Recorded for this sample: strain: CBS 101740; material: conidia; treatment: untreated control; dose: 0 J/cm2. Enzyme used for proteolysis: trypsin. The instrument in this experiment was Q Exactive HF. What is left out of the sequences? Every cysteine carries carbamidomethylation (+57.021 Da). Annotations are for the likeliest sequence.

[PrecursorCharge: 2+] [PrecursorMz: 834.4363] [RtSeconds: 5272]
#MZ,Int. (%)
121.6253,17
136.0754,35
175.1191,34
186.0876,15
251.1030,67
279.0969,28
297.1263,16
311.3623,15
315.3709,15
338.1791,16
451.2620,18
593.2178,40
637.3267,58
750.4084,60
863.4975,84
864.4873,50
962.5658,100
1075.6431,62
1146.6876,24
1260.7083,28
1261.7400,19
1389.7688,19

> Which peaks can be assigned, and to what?
immonium Y = 136.0754 | y_1 = 175.1191 | int(NA) = 186.0876 | a_2 = 251.1030 | b_2 = 279.0969 | y_2 = 338.1791 | y_3 = 451.2620 | b_5 = 593.2178 | y_5 = 637.3267 | y_6 = 750.4084 | y_7 = 863.4975 | y_8 = 962.5658 | y_9 = 1075.6431 | y_10 = 1146.6876 | y_11 = 1260.7083 | y_12 = 1389.7688

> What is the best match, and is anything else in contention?
1) DYENALVLLGELYR (confidence 99%)

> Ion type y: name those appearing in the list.
y1, y2, y3, y5, y6, y7, y8, y9, y10, y11 and y12.

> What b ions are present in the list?
b2 and b5.

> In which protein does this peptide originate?
DM2 domain-containing protein (ASPBRDRAFT_155725, A0A1L9UG55), residues 46 to 59.